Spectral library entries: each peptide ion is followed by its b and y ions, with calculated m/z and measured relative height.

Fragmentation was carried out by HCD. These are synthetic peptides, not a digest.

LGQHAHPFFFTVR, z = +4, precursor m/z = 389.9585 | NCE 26
171.113 2 b2
175.119 25 y1
188.121 2 y3²⁺
261.655 2 y4²⁺
274.187 39 y2
299.171 2 b3
322.667 14 b6²⁺
371.193 14 b7²⁺
375.235 100 y3
436.230 4 b4
444.727 51 b8²⁺
457.250 8 y7²⁺
481.914 4 y12³⁺
507.267 4 b5
518.262 24 b9²⁺
522.303 40 y4
644.326 39 b6
669.372 23 y5
816.440 5 y6
888.448 5 b8
913.493 2 y7

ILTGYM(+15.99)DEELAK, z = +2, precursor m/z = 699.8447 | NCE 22
147.113 5 y1
218.150 4 y2
227.175 32 b2
328.223 12 b3
331.234 2 y3
385.245 2 b4
507.726 2 y8²⁺
586.761 100 y10²⁺
589.319 3 y5
643.303 19 y11²⁺
704.346 4 y6
851.382 6 y7
1014.445 6 y8
1071.466 18 y9
1172.514 40 y10
1252.577 2 b11
1285.598 3 y11

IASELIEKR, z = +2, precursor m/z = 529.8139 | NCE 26
175.119 13 y1
185.128 39 b2
272.160 7 b3
303.214 28 y2
329.716 4 y5²⁺
394.237 3 y6²⁺
401.203 13 b4
432.257 20 y3
437.753 97 y7²⁺
473.272 70 y8²⁺
514.287 11 b5
545.341 32 y4
627.371 5 b6
658.425 31 y5
756.414 7 b7
787.467 17 y6
874.499 100 y7
884.509 3 b8
945.536 34 y8

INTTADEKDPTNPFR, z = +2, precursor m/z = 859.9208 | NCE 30
175.119 8 y1
228.134 13 b2
329.182 6 b3
419.240 18 y3
533.283 6 y4
609.791 5 y10²⁺
616.294 6 b6
634.331 2 y5
645.310 9 y11²⁺
695.833 16 y12²⁺
731.383 100 y6
745.336 2 b7
746.357 37 y13²⁺
803.379 28 y14²⁺
846.410 28 y7
873.431 3 b8
974.505 16 y8
988.458 35 b9
1103.548 22 y9
1218.575 23 y10
1289.612 17 y11
1300.602 2 b12
1390.660 10 y12
1491.707 7 y13

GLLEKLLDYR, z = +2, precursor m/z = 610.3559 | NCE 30
171.113 9 b2
175.119 3 y1
284.197 13 b3
338.182 100 y2
404.240 5 y6²⁺
413.239 7 b4
453.209 6 y3
468.761 5 y7²⁺
525.303 16 y8²⁺
541.334 2 b5
566.293 14 y4
581.845 3 y9²⁺
654.419 10 b6
679.377 25 y5
767.503 4 b7
807.472 23 y6
882.529 31 b8
936.515 22 y7
1045.593 1 b9
1049.599 9 y8

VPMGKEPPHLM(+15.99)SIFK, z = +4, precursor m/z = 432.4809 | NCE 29
147.113 20 y1
197.128 4 b2
204.136 1 y3²⁺
294.181 11 y2
362.532 3 y9³⁺
362.864 1 b10³⁺
377.712 1 y6²⁺
385.190 3 b4
446.241 3 y7²⁺
467.252 4 y12³⁺
494.768 10 y8²⁺
510.932 12 y13³⁺
543.283 100 y14³⁺
543.294 100 y9²⁺
543.792 22 b10²⁺
607.816 2 y10²⁺
617.310 1 b11²⁺
641.333 6 y5
642.328 2 b6
671.863 1 y11²⁺
700.374 26 y12²⁺
754.417 6 y6
765.894 10 y13²⁺
891.476 4 y7
988.528 4 y8
1085.581 12 y9
1086.576 7 b10

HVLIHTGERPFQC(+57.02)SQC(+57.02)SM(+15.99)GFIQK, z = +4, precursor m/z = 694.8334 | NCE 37
147.113 55 y1
237.135 100 b2
275.171 35 y2
300.684 23 b5²⁺
350.219 57 b3
351.208 11 b6²⁺
388.255 26 y3
463.303 56 b4
472.590 12 b12³⁺
522.291 9 b9²⁺
535.324 10 y4
554.944 12 b14³⁺
592.345 30 y5
708.381 27 b12²⁺
788.396 22 b13²⁺
826.413 16 y7
986.443 12 y8
1201.534 11 y10

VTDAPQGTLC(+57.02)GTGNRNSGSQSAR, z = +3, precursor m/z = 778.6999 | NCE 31
201.123 5 b2
316.150 17 b3
387.187 6 b4
726.324 5 y14²⁺
782.866 4 y15²⁺
833.390 8 y16²⁺
861.900 29 y17²⁺
925.930 14 y18²⁺
974.456 100 y19²⁺
1009.975 15 y20²⁺
1067.488 15 y21²⁺
1118.012 6 y22²⁺

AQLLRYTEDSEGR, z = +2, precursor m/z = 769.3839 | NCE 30
175.119 13 y1
200.103 28 b2
232.140 56 y2
313.187 15 b3
448.215 100 y4
563.242 17 y5
582.372 8 b5
692.285 5 y6
733.865 4 y12²⁺
793.332 11 y7
956.396 23 y8
975.526 12 b8
1090.553 88 b9
1177.585 7 b10
1306.627 31 b11
1363.649 7 b12

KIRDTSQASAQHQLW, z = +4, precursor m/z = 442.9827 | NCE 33
205.097 100 y1
257.161 5 b4²⁺
307.685 5 b5²⁺
318.181 6 y2
351.201 24 b6²⁺
398.287 2 b3
415.230 43 b7²⁺
441.897 47 b12³⁺
450.749 37 b8²⁺
484.583 46 b13³⁺
494.265 17 b9²⁺
522.278 4 b14³⁺
529.783 18 b10²⁺
583.299 3 y4
593.812 39 b11²⁺
614.362 3 b5
662.342 47 b12²⁺
701.394 8 b6
726.371 8 b13²⁺
782.394 2 y6
829.453 6 b7
900.490 4 b8
1058.559 6 b10
1186.617 9 b11

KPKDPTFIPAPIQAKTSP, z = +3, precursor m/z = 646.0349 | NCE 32
116.071 37 y1
203.103 11 y2
226.155 7 b2
304.150 1 y3
334.192 1 b6²⁺
354.250 3 b3
372.716 3 y7²⁺
407.727 32 b7²⁺
421.243 100 y8²⁺
432.245 10 y4
456.761 14 y9²⁺
464.269 29 b8²⁺
469.277 10 b4
503.282 15 y5
505.287 46 y10²⁺
512.795 18 b9²⁺
548.313 15 b10²⁺
561.830 3 y11²⁺
566.330 2 b5
596.840 4 b11²⁺
631.341 26 y6
667.377 8 b6
717.411 3 b13²⁺
744.425 11 y7
752.930 1 b14²⁺
814.446 64 b7
816.977 1 b15²⁺
841.478 60 y8
867.501 2 b16²⁺
911.017 4 b17²⁺
912.515 16 y9
927.530 96 b8
1009.568 57 y10
1024.583 1 b9
1095.620 26 b10

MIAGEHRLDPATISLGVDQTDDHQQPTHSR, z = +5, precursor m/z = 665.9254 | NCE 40
175.119 33 y1
200.109 4 y3²⁺
245.132 25 b2
262.151 19 y2
316.169 7 b3
399.210 15 y3
495.747 19 y8²⁺
500.258 12 y4
512.256 32 b9²⁺
553.260 9 y9²⁺
560.782 9 b10²⁺
574.259 4 y15³⁺
596.301 26 b11²⁺
597.310 100 y5
610.774 7 y10²⁺
646.824 26 b12²⁺
661.298 13 y11²⁺
703.366 4 b13²⁺
725.369 30 y6
746.882 10 b14²⁺
779.378 34 b22³⁺
782.840 10 y13²⁺
795.393 4 b7
831.935 3 b16²⁺
853.427 27 y7
860.885 6 y15²⁺
990.486 16 y8
1023.504 29 b9
1105.513 7 y9
1220.540 6 y10
1292.642 3 b12
1321.588 4 y11

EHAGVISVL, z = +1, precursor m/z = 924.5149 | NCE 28
267.109 28 b2
318.202 2 y3
338.146 30 b3
395.167 24 b4
431.286 2 y4
494.236 100 b5
607.320 78 b6
694.352 29 b7
793.420 37 b8
795.472 5 y8

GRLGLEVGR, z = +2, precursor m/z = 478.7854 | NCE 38
175.119 55 y1
214.130 23 b2
232.140 13 y2
327.214 2 b3
331.209 42 y3
384.235 6 b4
450.275 6 y8²⁺
460.251 24 y4
497.319 19 b5
573.336 17 y5
626.362 85 b6
630.357 100 y6
725.430 11 b7
743.441 69 y7
782.452 13 b8